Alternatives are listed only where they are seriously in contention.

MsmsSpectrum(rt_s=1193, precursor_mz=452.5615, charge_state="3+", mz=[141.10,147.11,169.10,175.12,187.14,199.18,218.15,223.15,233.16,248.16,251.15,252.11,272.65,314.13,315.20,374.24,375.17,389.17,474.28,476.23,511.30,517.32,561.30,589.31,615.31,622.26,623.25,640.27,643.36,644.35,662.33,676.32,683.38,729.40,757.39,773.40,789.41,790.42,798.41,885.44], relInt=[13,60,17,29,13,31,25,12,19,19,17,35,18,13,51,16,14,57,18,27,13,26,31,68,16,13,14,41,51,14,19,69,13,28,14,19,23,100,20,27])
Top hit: HNTTGEHLAFTK (prob. 90%)
Mods: none
Molecular formula: C59H90N18O19
Calculated mass: 1354.6630 Da
Mass error: -0.2 ppm
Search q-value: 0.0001
Protein's organism: Madurella mycetomatis
Neutral mass: 1354.663 Da
Residues the ladder does not order: H1-N2, T3-E6, L8-F10
Assigned peaks:
m/z 147.11: y1
m/z 248.16: y2
m/z 252.11: b2
m/z 640.27: b6
m/z 389.17: b7++
m/z 885.44: y8-NH3
m/z 622.26: b6-H2O
m/z 623.25: b6-NH3

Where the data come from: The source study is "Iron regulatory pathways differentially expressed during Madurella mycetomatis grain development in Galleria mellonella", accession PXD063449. The analysed material came from Madurella mycetomatis. The sample: strain: MM55; material: mycelia; treatment: iron limitation; time: 7 days; medium: iron-deplete yeast nitrogen base with glucose and glutamine, pH 6.5; extract: SDS lysate, FASP tryptic digest. Peptides were produced with trypsin as the protease. These are HCD spectra acquired on Q Exactive.